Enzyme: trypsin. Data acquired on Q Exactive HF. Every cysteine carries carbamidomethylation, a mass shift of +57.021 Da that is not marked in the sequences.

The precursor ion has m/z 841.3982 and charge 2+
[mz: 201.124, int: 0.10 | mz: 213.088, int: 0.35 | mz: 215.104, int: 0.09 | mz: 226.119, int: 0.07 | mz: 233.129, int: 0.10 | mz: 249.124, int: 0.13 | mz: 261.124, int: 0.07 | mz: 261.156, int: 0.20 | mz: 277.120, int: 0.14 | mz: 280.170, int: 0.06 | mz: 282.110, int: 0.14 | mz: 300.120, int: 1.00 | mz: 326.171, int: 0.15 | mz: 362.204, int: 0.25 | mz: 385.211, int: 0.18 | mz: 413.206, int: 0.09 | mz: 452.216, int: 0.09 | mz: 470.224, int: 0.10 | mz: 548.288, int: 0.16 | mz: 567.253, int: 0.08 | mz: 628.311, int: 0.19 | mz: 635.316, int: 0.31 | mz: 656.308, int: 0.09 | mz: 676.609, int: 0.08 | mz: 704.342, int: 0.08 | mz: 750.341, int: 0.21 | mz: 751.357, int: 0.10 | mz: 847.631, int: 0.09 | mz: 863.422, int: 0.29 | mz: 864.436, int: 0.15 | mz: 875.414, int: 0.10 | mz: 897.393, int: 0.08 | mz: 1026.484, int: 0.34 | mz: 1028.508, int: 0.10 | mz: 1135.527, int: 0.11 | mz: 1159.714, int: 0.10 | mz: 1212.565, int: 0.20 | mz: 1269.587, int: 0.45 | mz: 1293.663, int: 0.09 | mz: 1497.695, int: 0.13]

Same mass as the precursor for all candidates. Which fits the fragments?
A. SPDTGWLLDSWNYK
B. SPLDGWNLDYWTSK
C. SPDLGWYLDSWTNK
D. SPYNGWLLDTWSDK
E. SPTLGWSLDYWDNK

Option C, SPDLGWYLDSWTNK. b and y ions matched: 2 for A, 7 for B, 14 for C, 1 for D and 2 for E.

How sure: near certain, 99%
Peak annotations: 213.09 internal PD; 261.16 y2; 282.11 b3-H2O; 300.12 b3; 326.17 internal PDL; 362.20 y3; 385.21 a4; 413.21 b4; 452.22 b5-H2O; 470.22 b5; 548.29 y4; 628.31 a6; 635.32 y5; 656.31 b6; 750.34 y6; 863.42 y7; 1026.48 y8; 1212.57 y9; 1269.59 y10; 1497.70 y12